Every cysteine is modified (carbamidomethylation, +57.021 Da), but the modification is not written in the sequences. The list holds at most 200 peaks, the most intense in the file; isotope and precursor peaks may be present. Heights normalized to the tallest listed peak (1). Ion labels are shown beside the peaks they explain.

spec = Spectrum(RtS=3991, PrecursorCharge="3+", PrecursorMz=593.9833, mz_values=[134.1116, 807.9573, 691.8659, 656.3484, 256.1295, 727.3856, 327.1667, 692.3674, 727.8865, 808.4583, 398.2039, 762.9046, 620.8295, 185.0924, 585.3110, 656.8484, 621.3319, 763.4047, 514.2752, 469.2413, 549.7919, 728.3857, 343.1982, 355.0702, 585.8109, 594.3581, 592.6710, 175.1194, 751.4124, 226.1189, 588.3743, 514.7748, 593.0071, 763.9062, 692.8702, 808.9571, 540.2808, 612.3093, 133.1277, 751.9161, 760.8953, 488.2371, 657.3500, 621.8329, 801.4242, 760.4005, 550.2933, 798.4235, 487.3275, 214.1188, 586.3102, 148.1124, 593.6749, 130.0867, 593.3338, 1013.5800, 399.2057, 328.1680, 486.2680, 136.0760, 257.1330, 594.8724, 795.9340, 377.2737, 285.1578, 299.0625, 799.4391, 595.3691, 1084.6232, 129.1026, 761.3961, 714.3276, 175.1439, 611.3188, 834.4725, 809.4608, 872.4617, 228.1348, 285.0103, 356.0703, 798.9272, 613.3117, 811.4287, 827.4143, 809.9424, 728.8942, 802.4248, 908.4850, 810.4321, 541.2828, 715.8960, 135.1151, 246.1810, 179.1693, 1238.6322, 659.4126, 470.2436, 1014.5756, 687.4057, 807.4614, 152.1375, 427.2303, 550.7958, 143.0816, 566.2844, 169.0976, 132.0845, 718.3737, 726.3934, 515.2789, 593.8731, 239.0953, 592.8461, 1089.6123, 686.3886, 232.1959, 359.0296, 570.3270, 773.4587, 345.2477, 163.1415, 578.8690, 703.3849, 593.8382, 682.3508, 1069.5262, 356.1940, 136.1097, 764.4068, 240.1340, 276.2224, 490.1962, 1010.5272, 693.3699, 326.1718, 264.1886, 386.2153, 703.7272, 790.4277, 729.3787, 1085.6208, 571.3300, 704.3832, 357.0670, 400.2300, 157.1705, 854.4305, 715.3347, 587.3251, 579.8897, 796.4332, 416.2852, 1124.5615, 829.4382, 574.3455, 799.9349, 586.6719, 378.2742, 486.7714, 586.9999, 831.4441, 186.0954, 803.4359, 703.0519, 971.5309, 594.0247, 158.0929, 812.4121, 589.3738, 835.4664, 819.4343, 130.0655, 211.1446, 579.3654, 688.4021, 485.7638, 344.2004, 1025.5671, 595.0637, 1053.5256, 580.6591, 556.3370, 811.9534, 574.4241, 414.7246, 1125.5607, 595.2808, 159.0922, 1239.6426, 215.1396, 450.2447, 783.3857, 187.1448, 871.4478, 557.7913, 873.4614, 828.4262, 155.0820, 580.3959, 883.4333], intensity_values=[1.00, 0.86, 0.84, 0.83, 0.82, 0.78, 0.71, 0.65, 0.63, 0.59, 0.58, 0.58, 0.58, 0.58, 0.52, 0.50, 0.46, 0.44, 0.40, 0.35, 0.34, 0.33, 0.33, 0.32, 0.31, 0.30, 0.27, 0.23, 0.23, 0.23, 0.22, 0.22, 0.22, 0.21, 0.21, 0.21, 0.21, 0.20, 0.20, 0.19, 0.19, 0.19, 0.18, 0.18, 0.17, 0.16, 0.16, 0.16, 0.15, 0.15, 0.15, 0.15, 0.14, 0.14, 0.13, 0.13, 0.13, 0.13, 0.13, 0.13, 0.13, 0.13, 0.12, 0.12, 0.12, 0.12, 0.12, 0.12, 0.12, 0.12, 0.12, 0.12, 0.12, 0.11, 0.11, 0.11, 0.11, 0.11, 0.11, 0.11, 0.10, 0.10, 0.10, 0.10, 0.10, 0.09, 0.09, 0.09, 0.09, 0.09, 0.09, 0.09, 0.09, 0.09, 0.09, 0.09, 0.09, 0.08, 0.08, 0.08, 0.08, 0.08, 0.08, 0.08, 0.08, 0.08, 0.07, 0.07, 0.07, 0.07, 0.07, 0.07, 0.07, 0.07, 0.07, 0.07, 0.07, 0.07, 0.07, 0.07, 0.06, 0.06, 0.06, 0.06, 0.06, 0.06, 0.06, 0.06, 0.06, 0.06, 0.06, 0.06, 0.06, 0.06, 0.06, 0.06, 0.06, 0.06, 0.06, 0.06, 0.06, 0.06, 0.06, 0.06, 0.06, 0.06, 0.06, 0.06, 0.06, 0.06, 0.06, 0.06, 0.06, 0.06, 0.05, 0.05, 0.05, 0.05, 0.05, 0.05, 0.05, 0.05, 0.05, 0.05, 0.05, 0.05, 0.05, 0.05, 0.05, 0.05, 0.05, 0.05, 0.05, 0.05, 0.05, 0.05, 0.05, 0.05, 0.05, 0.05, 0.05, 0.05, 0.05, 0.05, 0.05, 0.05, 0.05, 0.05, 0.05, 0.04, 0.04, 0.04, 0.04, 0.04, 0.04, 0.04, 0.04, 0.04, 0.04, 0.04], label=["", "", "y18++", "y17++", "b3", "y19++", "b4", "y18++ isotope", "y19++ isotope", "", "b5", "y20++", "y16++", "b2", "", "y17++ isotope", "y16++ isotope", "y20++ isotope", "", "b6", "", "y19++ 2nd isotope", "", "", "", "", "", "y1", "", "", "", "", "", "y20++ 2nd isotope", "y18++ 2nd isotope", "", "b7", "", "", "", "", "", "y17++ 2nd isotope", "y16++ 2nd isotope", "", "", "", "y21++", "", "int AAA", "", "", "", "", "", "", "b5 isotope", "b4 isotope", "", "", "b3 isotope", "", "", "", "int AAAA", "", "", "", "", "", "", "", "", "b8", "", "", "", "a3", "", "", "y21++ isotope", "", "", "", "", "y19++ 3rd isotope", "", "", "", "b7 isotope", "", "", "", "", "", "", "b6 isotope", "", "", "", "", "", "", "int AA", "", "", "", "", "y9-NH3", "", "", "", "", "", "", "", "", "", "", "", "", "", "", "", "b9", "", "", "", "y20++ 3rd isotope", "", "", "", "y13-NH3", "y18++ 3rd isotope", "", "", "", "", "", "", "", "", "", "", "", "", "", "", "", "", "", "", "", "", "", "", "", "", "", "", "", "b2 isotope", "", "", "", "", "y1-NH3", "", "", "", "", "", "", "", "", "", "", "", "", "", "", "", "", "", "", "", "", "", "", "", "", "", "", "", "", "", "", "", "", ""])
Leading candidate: (ac)-AAAAAAAAAAAAAALAAAAGGGR
P(correct): 0.90
Also possible: -
Modified residues: acetylation on the N-terminus
Chemical formula: C74H126N26O25
Calculated mass: 1778.9387 Da
Mass error: -6.0 ppm
Share of listed intensity explained: 42%
Taxon: Homo sapiens
Residues whose order the peaks leave open: A1-A2, A10-G22

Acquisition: The sample material stems from Homo sapiens. The data were collected using HCD fragmentation.